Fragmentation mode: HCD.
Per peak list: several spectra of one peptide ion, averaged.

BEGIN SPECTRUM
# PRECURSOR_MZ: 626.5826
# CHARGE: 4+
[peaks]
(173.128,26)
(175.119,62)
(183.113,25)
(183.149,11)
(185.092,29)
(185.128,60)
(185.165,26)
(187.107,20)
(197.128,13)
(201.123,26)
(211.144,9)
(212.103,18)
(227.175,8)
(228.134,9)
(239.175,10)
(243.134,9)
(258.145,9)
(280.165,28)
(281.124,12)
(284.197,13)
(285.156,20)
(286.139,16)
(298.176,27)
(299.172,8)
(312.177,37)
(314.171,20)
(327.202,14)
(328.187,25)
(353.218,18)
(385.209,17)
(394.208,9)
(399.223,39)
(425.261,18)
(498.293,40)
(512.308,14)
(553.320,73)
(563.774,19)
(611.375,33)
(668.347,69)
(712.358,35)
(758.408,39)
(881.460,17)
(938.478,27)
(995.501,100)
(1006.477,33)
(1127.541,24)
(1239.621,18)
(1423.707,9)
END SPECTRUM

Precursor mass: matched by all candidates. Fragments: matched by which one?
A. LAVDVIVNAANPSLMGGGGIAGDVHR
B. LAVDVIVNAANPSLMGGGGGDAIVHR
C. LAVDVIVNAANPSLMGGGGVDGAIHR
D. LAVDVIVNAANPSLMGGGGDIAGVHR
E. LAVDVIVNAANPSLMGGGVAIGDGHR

Choose C, LAVDVIVNAANPSLMGGGGVDGAIHR. Totals of matched b and y ions: 14 for A, 15 for B, 17 for C, 14 for D and 14 for E.

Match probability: 99%
Labelled peaks:
  173.128 SL-CO internal
  175.119 y1
  183.113 SL-H2O internal
  185.092 PS internal
  185.128 b2
  201.123 SL internal
  212.103 NP internal
  280.165 PSL-H2O internal
  284.197 b3
  285.156 VNA internal
  286.139 AVD internal
  298.176 PSL internal
  312.177 y2
  314.171 VDV internal
  327.202 IVN internal
  328.187 DVI internal
  385.209 AVDV internal
  399.223 b4
  425.261 y3
  498.293 b5
  553.320 y5
  563.774 y12^2+
  611.375 b6
  668.347 y6
  712.358 y15^2+
  881.460 y9
  938.478 y10
  995.501 y11
  1239.621 y13
  1423.707 y15